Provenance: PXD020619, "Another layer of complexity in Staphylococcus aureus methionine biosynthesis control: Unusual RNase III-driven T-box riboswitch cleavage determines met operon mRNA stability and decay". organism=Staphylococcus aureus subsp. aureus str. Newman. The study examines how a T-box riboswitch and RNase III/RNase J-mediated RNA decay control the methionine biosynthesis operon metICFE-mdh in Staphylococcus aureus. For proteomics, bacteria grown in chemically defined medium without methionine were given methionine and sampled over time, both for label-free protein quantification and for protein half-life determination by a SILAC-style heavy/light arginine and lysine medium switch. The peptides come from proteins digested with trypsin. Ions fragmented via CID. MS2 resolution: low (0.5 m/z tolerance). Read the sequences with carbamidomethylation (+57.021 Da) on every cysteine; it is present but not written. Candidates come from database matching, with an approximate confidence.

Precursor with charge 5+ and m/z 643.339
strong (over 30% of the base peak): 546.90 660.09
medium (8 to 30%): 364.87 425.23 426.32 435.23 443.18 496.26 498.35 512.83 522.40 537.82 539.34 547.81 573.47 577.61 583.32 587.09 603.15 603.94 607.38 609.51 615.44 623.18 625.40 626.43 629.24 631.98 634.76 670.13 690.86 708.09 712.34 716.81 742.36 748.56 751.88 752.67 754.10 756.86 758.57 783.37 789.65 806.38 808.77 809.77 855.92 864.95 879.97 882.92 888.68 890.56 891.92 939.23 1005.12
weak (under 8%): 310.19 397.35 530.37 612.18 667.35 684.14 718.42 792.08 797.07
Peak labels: 397.35 b4-18 | 435.23 y3 | 496.26 b5-18 | 667.35 b7-17 | 855.92 b16^2
Proposed peptide: VTVDVGIAEAK(+8)PEDYDALLIPGGFSPDHLR(+10) 90%
PTMs: a heavy SILAC label on K11 and a heavy SILAC label on R30
Chemical formula: C132[13C]12H224N30[15N]6O46
Bond coverage: 2 of 29
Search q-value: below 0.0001
Taxon: Staphylococcus aureus
Observed mass: 3211.659 Da